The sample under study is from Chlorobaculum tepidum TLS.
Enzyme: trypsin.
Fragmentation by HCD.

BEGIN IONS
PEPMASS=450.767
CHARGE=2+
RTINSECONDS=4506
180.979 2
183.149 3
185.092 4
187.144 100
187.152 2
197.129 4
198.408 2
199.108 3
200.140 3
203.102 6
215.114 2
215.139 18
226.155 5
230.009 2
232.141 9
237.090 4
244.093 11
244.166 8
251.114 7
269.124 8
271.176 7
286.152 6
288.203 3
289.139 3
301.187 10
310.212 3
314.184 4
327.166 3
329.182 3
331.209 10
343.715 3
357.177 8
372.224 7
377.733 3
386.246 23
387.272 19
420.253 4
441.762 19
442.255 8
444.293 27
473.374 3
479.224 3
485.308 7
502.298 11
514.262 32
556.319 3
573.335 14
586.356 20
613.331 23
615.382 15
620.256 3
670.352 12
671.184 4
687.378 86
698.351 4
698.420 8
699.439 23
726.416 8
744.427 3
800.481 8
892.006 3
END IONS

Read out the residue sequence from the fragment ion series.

The neutral mass of the precursor (m/z 450.767, 2+) is 899.519 Da.

The y ions, taken from the C-terminus, build up from water plus a proton (19.018):
y2 288.203: +269.185 = a gap consistent with L/I + R
y3 387.272: +99.069 = V
y4 502.298: +115.026 = D
y5 615.382: +113.084 = L/I
The gap from the last y ion to the whole peptide (MH+) is 285.14, which corresponds to a gap consistent with E + R, or V + W

b series | from N-terminus | start H+ (1.007):
b2 286.152: +285.145 = a gap consistent with E + R, or V + W
b4 514.262: +228.110 = a gap consistent with D + L/I, or E + V, or M + P
b5 613.331: +99.069 = V
b6 726.416: +113.085 = L/I
Last b -> MH+ - H2O (whole peptide): 156.10 = R

Partial sequence: [285.145]LDVLR. L is written for L/I.

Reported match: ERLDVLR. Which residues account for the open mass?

- ER: calculated 285.144, observed 285.145
Peptide mass: 899.519 Da (calculated).

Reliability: 99%
Assigned peaks: 288.203 is y(2) | 387.272 is y(3) | 502.298 is y(4) | 615.382 is y(5) | 386.246 is y(6)^2+ | 286.152 is b(2) | 514.262 is b(4) | 613.331 is b(5) | 726.416 is b(6) | 271.176 is y(2)-17 | 377.733 is y(6)-17^2+ | 269.124 is b(2)-17 | 698.420 is a(6) | 441.762 is prec-18^2+ | 442.255 is prec-17^2+
Apparently also in the isolation window: TLNELVGR, charge 2, m/z 451.26; its peaks: 215.139 is b(2) | 232.141 is y(2) | 329.182 is b(3) | 331.209 is y(3) | 444.293 is y(4) | 573.335 is y(5) | 687.378 is y(6)